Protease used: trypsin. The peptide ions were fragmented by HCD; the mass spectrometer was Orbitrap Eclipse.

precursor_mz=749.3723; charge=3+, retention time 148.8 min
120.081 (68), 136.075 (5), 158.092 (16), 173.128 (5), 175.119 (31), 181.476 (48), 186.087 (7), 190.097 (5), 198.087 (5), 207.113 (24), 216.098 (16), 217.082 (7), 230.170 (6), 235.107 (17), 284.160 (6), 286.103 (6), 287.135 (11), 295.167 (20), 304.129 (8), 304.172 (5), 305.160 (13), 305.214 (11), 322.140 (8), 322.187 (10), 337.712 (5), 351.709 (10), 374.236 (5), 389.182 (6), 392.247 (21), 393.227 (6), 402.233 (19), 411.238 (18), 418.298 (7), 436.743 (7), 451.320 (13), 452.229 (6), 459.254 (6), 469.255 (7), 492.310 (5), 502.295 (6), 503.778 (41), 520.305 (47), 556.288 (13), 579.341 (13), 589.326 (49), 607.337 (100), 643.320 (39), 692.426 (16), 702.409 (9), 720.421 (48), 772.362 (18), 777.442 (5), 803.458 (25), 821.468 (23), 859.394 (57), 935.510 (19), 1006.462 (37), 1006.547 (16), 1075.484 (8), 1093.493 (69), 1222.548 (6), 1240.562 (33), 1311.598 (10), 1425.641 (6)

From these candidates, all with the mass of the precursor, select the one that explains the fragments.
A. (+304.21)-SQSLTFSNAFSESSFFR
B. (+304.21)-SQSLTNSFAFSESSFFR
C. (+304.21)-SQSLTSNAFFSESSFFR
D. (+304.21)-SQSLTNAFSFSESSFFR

(+304.21)-SQSLTNAFSFSESSFFR, labeled D.

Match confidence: 99%
Peak identities:
* 175.119 = y1
* 322.187 = y2
* 469.255 = y3
* 556.288 = y4
* 643.320 = y5
* 772.362 = y6
* 859.394 = y7
* 1006.462 = y8
* 1093.493 = y9
* 1240.562 = y10
* 1311.598 = y11
* 1425.641 = y12
* 392.247 = b1
* 520.305 = b2
* 607.337 = b3
* 720.421 = b4
* 821.468 = b5
* 935.510 = b6
* 1006.547 = b7
* 158.092 = y1-17
* 305.160 = y2-17
* 452.229 = y3-17
* 1075.484 = y9-18
* 1222.548 = y10-18
* 502.295 = b2-18
* 589.326 = b3-18
* 702.409 = b4-18
* 803.458 = b5-18
* 492.310 = a2
* 579.341 = a3
* 692.426 = a4
* 186.087 = internal-NA
* 198.087 = internal-QS-18
* 207.113 = internal-FS-28
* 216.098 = internal-QS
* 217.082 = internal-SE
* 235.107 = internal-FS
* 287.135 = internal-TNA
* 304.129 = internal-SFS-18
* 322.140 = internal-SFS
* 120.081 = immonium F
* 305.214 = tag ion